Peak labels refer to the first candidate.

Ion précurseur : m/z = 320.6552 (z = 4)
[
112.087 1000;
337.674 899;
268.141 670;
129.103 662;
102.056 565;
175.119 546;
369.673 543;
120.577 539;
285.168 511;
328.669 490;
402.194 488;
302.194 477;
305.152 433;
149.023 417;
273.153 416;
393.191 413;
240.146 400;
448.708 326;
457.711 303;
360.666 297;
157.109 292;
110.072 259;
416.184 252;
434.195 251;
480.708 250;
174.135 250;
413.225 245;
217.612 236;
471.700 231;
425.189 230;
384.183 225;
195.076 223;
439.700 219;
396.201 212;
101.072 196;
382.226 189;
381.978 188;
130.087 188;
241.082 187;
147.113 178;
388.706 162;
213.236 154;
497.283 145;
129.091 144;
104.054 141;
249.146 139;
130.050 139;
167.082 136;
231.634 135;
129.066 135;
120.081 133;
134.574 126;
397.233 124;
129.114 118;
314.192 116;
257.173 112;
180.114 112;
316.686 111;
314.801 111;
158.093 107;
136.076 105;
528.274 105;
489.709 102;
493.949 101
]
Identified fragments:
- 101.07: Q immonium
- 102.06: E immonium
- 104.05: M immonium
- 112.09: R-17 immonium
- 129.11: a1
- 134.57: b2-17^2+
- 157.11: y1-18
- 158.09: y1-17
- 175.12: y1
- 231.63: y3^2+
- 257.17: a2
- 268.14: b2-17
- 273.15: y4-64^2+
- 285.17: b2
- 305.15: y4^2+
- 314.19: y2-17
- 337.67: y5-64^2+
- 360.67: y5-18^2+
- 369.67: y5^2+
- 396.20: b3-17
- 402.19: y6-64^2+
- 413.23: b3
- 425.19: y6-18^2+
- 434.20: y6^2+
- 489.71: y7-17^2+
Ranking:
* RQQEEM[Oxidation]MRR	85%
* RQQEEMM[Oxidation]RR	15%
Too few site-determining ions to place the modification firmly.
Modified residues: oxidation on M6
Calculated monoisotopic mass: 1278.5921 Da
Precursor mass error: -0.3 ppm
Explained intensity: 49%
Bonds covered: 6 of 8
From protein: Non-POU domain-containing octamer-binding protein (NONO, Q15233)
Position in protein: 357-365
Species: Homo sapiens
Measured neutral mass: 1278.592 Da

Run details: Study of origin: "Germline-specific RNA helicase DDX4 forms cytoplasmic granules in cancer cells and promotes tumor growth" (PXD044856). In terms of species, the sample is from Homo sapiens. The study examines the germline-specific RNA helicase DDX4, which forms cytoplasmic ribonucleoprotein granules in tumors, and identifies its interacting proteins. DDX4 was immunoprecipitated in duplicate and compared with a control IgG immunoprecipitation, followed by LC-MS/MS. Sample details: treatment: anti-DDX4 immunoprecipitation; extract: immunoprecipitate. Protease: trypsin. The instrument was LTQ Orbitrap Elite, and the fragmentation method was HCD.